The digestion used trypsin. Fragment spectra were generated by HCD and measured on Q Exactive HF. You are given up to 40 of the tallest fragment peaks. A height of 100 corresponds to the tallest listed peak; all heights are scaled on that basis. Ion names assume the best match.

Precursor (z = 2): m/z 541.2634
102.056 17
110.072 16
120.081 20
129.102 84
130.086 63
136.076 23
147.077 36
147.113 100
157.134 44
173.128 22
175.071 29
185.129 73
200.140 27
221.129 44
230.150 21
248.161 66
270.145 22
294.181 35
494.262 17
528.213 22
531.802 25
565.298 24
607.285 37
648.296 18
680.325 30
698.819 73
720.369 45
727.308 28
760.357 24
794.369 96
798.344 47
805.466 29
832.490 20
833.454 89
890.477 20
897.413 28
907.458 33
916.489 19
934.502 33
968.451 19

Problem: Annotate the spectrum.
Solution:
147.11 y(1)
794.37 y(7)
129.10 y(1)-H2O
130.09 y(1)-NH3
147.08 a(2)
294.18 y(2)
907.46 y(8)
680.33 y(6)
175.07 b(2)
565.30 y(5)
270.15 b(3)-H2O
120.08 imm(F)
102.06 imm(E)
494.26 y(4)

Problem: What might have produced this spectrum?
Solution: SSINDAAEFK, probability 0.99